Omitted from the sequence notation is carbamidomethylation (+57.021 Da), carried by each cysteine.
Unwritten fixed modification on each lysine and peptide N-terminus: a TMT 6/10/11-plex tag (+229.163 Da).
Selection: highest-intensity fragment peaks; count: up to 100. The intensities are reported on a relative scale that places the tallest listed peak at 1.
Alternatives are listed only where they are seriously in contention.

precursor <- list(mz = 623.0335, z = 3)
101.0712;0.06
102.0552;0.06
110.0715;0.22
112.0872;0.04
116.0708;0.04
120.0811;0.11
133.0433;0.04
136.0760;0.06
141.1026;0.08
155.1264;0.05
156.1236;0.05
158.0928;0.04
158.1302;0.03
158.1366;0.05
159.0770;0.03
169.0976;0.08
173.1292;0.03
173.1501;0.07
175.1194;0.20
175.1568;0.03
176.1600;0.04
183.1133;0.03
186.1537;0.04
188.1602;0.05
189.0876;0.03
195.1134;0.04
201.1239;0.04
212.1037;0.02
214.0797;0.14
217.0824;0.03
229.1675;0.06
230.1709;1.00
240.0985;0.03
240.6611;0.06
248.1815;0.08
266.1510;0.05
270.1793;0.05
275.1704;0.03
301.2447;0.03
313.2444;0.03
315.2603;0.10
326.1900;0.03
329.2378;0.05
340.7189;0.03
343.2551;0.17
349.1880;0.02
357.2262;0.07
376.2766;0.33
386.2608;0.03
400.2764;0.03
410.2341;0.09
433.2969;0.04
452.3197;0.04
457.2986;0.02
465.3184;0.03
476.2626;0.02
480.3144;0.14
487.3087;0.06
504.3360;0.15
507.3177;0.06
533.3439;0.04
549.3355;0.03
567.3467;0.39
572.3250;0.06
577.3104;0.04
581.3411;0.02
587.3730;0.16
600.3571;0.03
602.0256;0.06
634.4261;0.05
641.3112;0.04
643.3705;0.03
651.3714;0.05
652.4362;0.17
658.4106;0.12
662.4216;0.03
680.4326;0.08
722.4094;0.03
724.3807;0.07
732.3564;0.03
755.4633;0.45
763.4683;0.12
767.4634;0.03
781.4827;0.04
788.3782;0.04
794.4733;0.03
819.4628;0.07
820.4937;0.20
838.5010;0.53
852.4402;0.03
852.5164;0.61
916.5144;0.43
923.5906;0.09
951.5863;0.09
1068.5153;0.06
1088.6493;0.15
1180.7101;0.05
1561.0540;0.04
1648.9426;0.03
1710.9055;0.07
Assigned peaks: 376.2766: y1 +K; 504.3360: y2 +Q; 651.3714: y3 +M[+15.9949]; 326.1900: y3^2; 722.4094: y4 +A; 819.4628: y5 +P; 410.2341: y5^2; 916.5144: y6 +P; 343.2551: b1 +I; 480.3144: b2 +H; 240.6611: b2^2; 567.3467: b3 +S; 680.4326: b4 +I; 340.7189: b4^2; 781.4827: b5 +T; 838.5010: b6 +G; 951.5863: b7 +L; 487.3087: y2-17; 587.3730: y3-64; 658.4106: y4-64; 755.4633: y5-64; 852.5164: y6-64; 549.3355: b3-18; 275.1704: b3-18^2; 662.4216: b4-18; 763.4683: b5-18; 820.4937: b6-18; 315.2603: a1; 452.3197: a2; 652.4362: a4; 923.5906: a7; 266.1510: internal-PPA; 101.0712: imm(Q); 110.0715: imm(H); 230.1709: tag ion
Peptide: IHSITGLPPAM[+15.9949]QK [high]
Mass error: -0.9 ppm
Bonds covered: 12 of 12
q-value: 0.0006
Order taken from the database: none

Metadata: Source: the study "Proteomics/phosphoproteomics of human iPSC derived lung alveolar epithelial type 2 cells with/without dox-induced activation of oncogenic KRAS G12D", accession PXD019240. Origin (species): Homo sapiens. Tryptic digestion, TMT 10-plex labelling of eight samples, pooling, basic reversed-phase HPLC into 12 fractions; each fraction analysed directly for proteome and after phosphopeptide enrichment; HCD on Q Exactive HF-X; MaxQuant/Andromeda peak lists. Recorded for this sample: strain: iPSC line with NKX2-1 GFP and SFTPC tdTomato reporters; material: iPSC-derived alveolar epithelial type 2 cells; genotype: doxycycline-inducible KRAS G12D in AAVS1; extract: whole proteome; tmt mix: doxycycline vs vehicle. The peptides come from proteins digested with trypsin. Acquisition was done on Q Exactive HF-X. These are deconvoluted peaks, so an ion of higher charge, the precursor included, can appear at its 1+ m/z.